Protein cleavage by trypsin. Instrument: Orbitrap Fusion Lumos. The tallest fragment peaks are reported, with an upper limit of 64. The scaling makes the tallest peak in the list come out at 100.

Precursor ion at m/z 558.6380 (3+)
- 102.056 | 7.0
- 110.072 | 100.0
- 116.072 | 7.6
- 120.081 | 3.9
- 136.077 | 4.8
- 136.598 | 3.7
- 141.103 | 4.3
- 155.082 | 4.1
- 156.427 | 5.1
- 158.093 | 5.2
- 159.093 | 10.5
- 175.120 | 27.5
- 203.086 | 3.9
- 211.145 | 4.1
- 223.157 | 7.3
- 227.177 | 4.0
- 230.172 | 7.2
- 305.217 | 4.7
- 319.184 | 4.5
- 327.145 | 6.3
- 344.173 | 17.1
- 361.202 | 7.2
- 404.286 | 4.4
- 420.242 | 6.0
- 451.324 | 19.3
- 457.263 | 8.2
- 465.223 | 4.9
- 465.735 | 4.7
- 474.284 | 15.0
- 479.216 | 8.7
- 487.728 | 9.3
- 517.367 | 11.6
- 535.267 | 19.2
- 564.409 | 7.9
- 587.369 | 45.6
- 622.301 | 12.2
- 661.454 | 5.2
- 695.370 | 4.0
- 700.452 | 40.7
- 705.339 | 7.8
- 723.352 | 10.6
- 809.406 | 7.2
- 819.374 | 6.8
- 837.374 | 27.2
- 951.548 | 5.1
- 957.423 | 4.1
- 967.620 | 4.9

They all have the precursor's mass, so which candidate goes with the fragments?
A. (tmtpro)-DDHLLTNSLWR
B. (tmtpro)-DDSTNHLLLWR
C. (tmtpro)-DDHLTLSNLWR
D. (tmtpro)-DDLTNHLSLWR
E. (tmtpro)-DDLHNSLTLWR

(tmtpro)-DDSTNHLLLWR, listed as B. Ion types: b and y; matched: 5 for A, 11 for B, 5 for C, 5 for D and 5 for E.

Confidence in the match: 0.99
Annotation:
mz,ion
110.072,Imm-H
158.093,y1-NH3
159.093,Imm-W
175.120,y1
227.177,internal LL
305.217,whole tag
344.173,y2-NH3
361.202,y2
420.242,b1
457.263,y3-NH3
474.284,y3
479.216,b6-NH3++
487.728,b6++
535.267,b2
587.369,y4
622.301,b3
700.452,y5
705.339,b4-H2O
723.352,b4
819.374,b5-H2O
951.548,y7
957.423,b6-NH3